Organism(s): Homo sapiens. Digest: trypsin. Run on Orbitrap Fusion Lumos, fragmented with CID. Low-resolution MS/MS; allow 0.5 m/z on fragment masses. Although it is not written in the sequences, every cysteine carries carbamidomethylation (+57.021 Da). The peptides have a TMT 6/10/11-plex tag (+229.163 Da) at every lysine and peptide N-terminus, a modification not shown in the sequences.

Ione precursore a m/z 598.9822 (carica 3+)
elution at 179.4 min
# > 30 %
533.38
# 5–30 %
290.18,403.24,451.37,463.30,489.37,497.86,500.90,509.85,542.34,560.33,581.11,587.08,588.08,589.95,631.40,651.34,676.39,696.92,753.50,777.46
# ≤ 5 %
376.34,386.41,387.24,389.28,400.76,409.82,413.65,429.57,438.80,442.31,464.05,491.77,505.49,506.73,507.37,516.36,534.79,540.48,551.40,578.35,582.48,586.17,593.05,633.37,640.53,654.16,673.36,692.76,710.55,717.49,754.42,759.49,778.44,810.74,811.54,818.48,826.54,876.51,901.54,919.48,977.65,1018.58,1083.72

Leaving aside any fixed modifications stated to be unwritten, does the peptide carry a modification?
No modifications to list.

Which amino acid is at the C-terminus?
Arginine, symbol R.

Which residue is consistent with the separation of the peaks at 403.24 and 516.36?
Difference 113.12, in line with leucine or isoleucine (L/I) (residue mass 113.08).

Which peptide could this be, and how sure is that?
EINMTTVTCLLDR (prob. 99%)

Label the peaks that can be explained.
290.18 y2 | 389.28 y6^2 | 403.24 y3 | 438.80 y7^2 | 451.37 b6-H2O^2 | 489.37 y8^2 | 500.90 b7-H2O^2 | 509.85 b7^2 | 516.36 y4 | 560.33 b8^2 | 640.53 b9^2 | 676.39 y5 | 696.92 b10^2 | 717.49 b4 | 753.50 b11^2 | 777.46 y6 | 778.44 y6+i | 818.48 b5 | 876.51 y7 | 901.54 b6-H2O | 919.48 b6 | 977.65 y8 | 1018.58 b7